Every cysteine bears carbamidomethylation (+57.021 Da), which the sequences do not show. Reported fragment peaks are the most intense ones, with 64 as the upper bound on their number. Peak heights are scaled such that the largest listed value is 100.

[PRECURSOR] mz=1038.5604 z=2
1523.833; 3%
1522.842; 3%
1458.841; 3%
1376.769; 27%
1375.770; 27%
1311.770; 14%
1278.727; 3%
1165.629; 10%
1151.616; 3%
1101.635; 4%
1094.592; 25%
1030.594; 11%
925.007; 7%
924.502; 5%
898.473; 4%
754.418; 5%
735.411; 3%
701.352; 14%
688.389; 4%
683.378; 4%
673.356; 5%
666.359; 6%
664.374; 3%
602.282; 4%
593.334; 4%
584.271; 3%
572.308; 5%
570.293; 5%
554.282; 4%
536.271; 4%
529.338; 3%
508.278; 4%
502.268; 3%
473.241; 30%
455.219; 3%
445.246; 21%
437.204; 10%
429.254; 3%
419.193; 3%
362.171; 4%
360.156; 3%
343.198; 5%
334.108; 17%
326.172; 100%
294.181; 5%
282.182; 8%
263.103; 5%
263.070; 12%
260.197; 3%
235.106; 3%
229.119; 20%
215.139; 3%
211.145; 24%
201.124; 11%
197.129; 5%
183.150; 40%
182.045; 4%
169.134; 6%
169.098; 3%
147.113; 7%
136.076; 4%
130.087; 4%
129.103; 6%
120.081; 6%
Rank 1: VEPIDFPIAPVYAASM(ox)VLK
P(correct): 0.99
Calculated mass: 2075.1013 Da; Share of listed intensity explained: 80%; Protein match: Acetyl-CoA acetyltransferase, mitochondrial (ACAT1, P24752); Residues: 320-338; Order not fixed by the main ion series: V1-E2, I4-D5, P10-V11, S15-V17
Ions assigned: 147.113 is y1; 260.197 is y2; 593.334 is y5; 664.374 is y6; 735.411 is y7; 898.473 is y8; 1094.592 is y10; 1165.629 is y11; 1278.727 is y12; 1375.770 is y13; 688.389 is y13^2; 1522.842 is y14; 924.502 is y17^2; 229.119 is b2; 326.172 is b3; 554.282 is b5; 701.352 is b6; 129.103 is y1-H2O; 130.087 is y1-NH3; 529.338 is y5-CH4SO; 1030.594 is y10-CH4SO; 1101.635 is y11-CH4SO; 1311.770 is y13-CH4SO; 1458.841 is y14-CH4SO; 536.271 is b5-H2O; 201.124 is a2; 673.356 is a6; 169.098 is int(AP); 169.134 is int(PV-CO); 183.150 is int(PI-CO); 197.129 is int(PV); 211.145 is int(PI); 235.106 is int(YA); 263.103 is int(DF); 282.182 is int(PIA); 360.156 is int(DFP); 473.241 is int(PIDF); 502.268 is int(PVYAA); 570.293 is int(PIDFP); 683.378 is int(PIDFPI); 120.081 is imm(F); 136.076 is imm(Y); 925.007 is y17^2 M+1; 1376.769 is y13 M+1; 1523.833 is y14 M+1

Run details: The sample was obtained from Homo sapiens. Sample details: method: Q Exactive, LC-MS/MS. The method of fragmentation was HCD.